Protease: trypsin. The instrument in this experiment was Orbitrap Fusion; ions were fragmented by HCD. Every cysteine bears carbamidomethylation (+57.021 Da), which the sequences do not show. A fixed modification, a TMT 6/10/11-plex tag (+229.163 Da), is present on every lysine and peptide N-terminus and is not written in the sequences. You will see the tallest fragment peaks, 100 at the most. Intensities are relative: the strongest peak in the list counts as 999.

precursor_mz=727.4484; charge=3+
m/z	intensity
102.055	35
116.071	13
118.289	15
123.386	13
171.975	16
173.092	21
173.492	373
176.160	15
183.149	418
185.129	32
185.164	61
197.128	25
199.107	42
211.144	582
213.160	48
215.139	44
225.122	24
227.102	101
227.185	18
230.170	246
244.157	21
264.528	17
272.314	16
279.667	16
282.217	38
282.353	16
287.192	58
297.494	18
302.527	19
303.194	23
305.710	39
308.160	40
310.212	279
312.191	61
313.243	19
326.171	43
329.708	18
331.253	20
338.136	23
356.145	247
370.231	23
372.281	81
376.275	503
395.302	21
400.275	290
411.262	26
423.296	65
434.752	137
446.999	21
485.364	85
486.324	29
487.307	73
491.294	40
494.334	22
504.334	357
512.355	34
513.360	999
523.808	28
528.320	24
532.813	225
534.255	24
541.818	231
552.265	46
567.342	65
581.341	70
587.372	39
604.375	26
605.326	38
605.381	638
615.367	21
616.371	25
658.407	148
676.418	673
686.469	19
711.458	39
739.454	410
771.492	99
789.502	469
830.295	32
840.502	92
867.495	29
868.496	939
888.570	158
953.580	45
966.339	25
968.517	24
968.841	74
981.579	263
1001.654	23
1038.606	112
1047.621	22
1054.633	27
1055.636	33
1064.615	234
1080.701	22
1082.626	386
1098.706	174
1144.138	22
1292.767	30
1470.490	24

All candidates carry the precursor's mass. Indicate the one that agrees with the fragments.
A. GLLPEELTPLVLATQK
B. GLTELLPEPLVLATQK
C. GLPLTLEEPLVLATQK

The answer is GLLPEELTPLVLATQK, option A.

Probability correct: 0.99
Annotated peaks: y(1)+ = 376.275, y(2)+ = 504.334, y(3)+ = 605.381, y(3)++ = 303.194, y(4)+ = 676.418, y(5)+ = 789.502, y(6)+ = 888.570, y(7)+ = 1001.654, y(8)+ = 1098.706, b(1)+ = 287.192, b(2)+ = 400.275, b(3)+ = 513.360, b(5)+ = 739.454, b(6)+ = 868.496, b(7)+ = 981.579, b(8)+ = 1082.626, b(10)+ = 1292.767, y(2)-H2O+ = 486.324, y(2)-NH3+ = 487.307, y(2)-NH3++ = 244.157, y(3)-H2O+ = 587.372, y(4)-H2O+ = 658.407, y(4)-H2O++ = 329.708, y(5)-H2O+ = 771.492, y(8)-H2O+ = 1080.701, b(8)-H2O+ = 1064.615, a(2)+ = 372.281, a(3)+ = 485.364, a(5)+ = 711.458, a(6)+ = 840.502, a(7)+ = 953.580, a(8)+ = 1054.633, internal AT = 173.092, internal LP-CO = 183.149, internal LA = 185.129, internal LV-CO = 185.164, internal LT-H2O = 197.128, internal TP = 199.107, internal LP = 211.144, internal LV = 213.160, internal LT = 215.139, internal PE = 227.102, internal PLV = 310.212, internal LTP = 312.191, internal PEE-H2O = 338.136, internal PEE = 356.145, internal TPLV = 411.262, internal PLVL = 423.296, internal PLVLA = 494.334, immonium E = 102.055, whole tag = 230.170, a(8)+ iso1 = 1055.636